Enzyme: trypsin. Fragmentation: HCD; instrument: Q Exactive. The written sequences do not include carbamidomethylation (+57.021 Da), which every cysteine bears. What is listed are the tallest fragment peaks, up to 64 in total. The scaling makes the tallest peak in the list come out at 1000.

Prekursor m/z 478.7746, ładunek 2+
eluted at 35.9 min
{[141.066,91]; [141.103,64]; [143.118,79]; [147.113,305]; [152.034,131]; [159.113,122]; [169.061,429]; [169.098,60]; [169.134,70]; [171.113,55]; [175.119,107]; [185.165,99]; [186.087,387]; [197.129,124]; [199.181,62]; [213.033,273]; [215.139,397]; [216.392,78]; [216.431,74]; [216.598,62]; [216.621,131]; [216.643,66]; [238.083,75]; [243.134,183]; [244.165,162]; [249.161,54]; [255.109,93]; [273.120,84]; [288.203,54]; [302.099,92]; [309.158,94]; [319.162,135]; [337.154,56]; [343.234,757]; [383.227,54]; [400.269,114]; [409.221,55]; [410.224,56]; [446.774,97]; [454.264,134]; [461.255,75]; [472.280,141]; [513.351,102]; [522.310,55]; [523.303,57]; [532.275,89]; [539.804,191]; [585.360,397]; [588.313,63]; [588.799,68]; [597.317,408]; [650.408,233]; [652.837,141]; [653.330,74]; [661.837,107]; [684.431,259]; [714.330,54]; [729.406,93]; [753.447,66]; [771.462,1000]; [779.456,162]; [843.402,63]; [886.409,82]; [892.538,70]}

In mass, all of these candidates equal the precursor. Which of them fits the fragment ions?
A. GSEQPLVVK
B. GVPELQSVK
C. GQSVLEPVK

Which one? C, GQSVLEPVK.

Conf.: near certain
Labelled peaks: 147.11 (y1) | 343.23 (y3) | 472.28 (y4) | 585.36 (y5) | 684.43 (y6) | 771.46 (y7) | 186.09 (b2) | 273.12 (b3) | 454.26 (y4-H2O) | 753.45 (y7-H2O) | 169.06 (b2-NH3) | 255.11 (b3-H2O) | 169.13 (int(PV-CO)) | 197.13 (int(PV)) | 215.14 (int(LE-CO)) | 243.13 (int(LE))